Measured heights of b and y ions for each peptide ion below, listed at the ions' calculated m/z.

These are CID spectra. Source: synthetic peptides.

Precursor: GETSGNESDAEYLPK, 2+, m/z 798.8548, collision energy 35
[244.166, 280][y2] [288.119, 50][b3] [357.250, 340][y3] [375.151, 30][b4] [432.173, 30][b5] [520.313, 310][y4]
[546.215, 50][b6] [611.783, 30][y11^2] [649.356, 210][y5] [655.299, 160][y12^2] [675.258, 140][b7] [705.823, 999][y13^2]
[720.393, 210][y6] [762.290, 70][b8] [770.344, 20][y14^2] [835.420, 290][y7] [877.317, 80][b9] [922.452, 889][y8]
[948.354, 70][b10] [1051.494, 420][y9] [1077.397, 150][b11] [1165.537, 280][y10] [1222.559, 539][y11] [1240.460, 330][b12]
[1309.591, 270][y12] [1353.544, 869][b13] [1410.638, 60][y13] [1450.597, 30][b14]

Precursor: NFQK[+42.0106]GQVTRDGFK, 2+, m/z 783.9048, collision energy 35
[262.119, 70][b2] [294.181, 50][y2] [351.203, 579][y3] [362.193, 10][y6^2] [373.185, 140][b6^2] [390.177, 150][b3]
[411.727, 60][y7^2] [422.719, 90][b7^2] [466.230, 180][y4] [473.243, 999][b8^2] [475.756, 20][y8^2] [504.267, 10][y9^2]
[551.294, 30][b9^2] [560.283, 200][b4] [589.320, 170][y10^2] [608.807, 40][b10^2] [617.304, 80][b5] [622.331, 180][y5]
[637.318, 120][b11^2] [653.349, 519][y11^2] [710.852, 90][b12^2] [723.378, 430][y6] [726.883, 569][y12^2] [745.363, 150][b6]
[822.447, 280][y7] [844.431, 100][b7] [945.479, 50][b8] [950.505, 150][y8] [1007.527, 929][y9] [1101.580, 150][b9]
[1177.632, 320][y10] [1216.607, 939][b10] [1273.628, 180][b11] [1305.691, 130][y11] [1420.697, 290][b12]

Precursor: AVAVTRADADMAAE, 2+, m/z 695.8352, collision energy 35
[219.098, 110][y2] [242.150, 10][b3] [290.135, 70][y3] [341.218, 20][b4] [421.175, 110][y4] [428.238, 20][b9^2]
[442.266, 10][b5] [525.730, 20][y10^2] [536.202, 190][y5] [551.271, 170][b11^2] [575.264, 70][y11^2] [586.790, 859][b12^2]
[598.367, 130][b6] [607.239, 170][y6] [610.782, 60][y12^2] [622.309, 999][b13^2] [660.317, 110][y13^2] [669.404, 110][b7]
[722.266, 50][y7] [784.431, 150][b8] [793.303, 70][y8] [855.468, 250][b9] [949.404, 30][y9] [970.495, 190][b10]
[1050.452, 50][y10] [1101.536, 280][b11] [1172.573, 440][b12] [1220.558, 30][y12] [1243.610, 70][b13]

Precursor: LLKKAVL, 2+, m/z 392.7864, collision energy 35
[132.102, 90][y1] [227.175, 230][b2] [231.170, 30][y2] [279.702, 50][y5^2] [327.239, 250][b6^2] [336.244, 400][y6^2]
[355.270, 10][b3] [430.302, 120][y4] [483.365, 20][b4] [554.402, 60][b5] [558.397, 999][y5] [653.471, 260][b6]
[671.481, 200][y6]

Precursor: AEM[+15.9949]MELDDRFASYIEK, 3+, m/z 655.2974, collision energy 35
[201.087, 30][b2] [348.122, 10][b3] [479.163, 20][b4] [507.274, 40][y8^2] [552.303, 10][y4] [554.226, 40][b9^2]
[564.788, 350][y9^2] [608.205, 30][b5] [622.301, 160][y10^2] [627.760, 50][b10^2] [639.335, 50][y5] [678.843, 120][y11^2]
[710.372, 30][y6] [721.290, 30][b6] [743.365, 240][y12^2] [808.885, 20][y13^2] [836.316, 70][b7] [857.440, 30][y7]
[882.403, 999][y14^2] [909.390, 10][b15^2] [946.924, 30][y15^2]

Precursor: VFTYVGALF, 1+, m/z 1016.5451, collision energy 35
[506.297, 55][y5] [511.255, 33][b4] [610.324, 88][b5] [667.345, 22][b6] [669.361, 44][y6] [738.382, 351][b7]
[770.408, 44][y7] [851.466, 999][b8]